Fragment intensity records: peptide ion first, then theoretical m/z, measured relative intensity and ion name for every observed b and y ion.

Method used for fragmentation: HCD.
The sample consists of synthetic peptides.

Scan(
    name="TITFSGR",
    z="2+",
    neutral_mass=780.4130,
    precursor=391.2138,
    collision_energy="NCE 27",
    peak_list=[(175.119,0.02,"y1"),(215.139,0.13,"b2"),(232.140,0.01,"y2"),(284.148,0.01,"y5^2"),(316.187,0.01,"b3"),(319.172,0.08,"y3"),(466.241,0.12,"y4"),(567.289,1.00,"y5"),(680.373,0.02,"y6")]
)

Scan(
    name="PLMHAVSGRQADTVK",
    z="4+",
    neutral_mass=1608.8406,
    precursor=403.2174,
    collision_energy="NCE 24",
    peak_list=[(147.113,0.20,"y1"),(211.144,0.07,"b2"),(240.125,0.25,"b4^2"),(246.181,0.03,"y2"),(275.644,0.22,"b5^2"),(325.178,0.11,"b6^2"),(342.185,0.04,"b3"),(347.229,0.12,"y3"),(377.875,0.05,"y11^3"),(409.230,0.03,"y7^2"),(421.880,0.26,"b12^3"),(423.562,0.22,"y12^3"),(437.741,0.06,"y8^2"),(455.563,0.17,"b13^3"),(467.242,0.45,"y13^3"),(479.243,0.24,"b4"),(481.257,1.00,"y9^2"),(488.586,0.03,"b14^3"),(504.937,0.75,"y14^3"),(530.791,0.53,"y10^2"),(550.281,0.11,"b5"),(566.309,0.36,"y11^2"),(632.317,0.12,"b12^2"),(634.839,0.13,"y12^2"),(661.352,0.03,"y6"),(682.841,0.32,"b13^2")]
)

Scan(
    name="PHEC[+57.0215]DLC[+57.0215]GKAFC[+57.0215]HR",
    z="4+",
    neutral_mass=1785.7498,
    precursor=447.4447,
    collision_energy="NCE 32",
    peak_list=[(175.119,0.27,"y1"),(235.119,0.62,"b2"),(236.608,0.02,"y3^2"),(262.600,0.07,"b4^2"),(310.142,0.02,"y4^2"),(312.178,0.22,"y2"),(320.113,0.22,"b5^2"),(345.661,0.07,"y5^2"),(345.825,0.05,"y8^3"),(364.162,0.15,"b3"),(383.520,0.02,"y9^3"),(409.708,0.13,"y6^2"),(438.219,0.43,"y7^2"),(472.209,0.35,"y3"),(518.234,1.00,"y8^2"),(524.192,0.09,"b4"),(563.906,0.06,"y13^3"),(574.776,0.12,"y9^2"),(619.277,0.52,"y4"),(632.290,0.09,"y10^2"),(639.219,0.77,"b5"),(690.314,0.94,"y5"),(712.305,0.02,"y11^2"),(752.303,0.10,"b6"),(776.826,0.02,"y12^2"),(818.409,0.09,"y6"),(875.430,0.13,"y7")]
)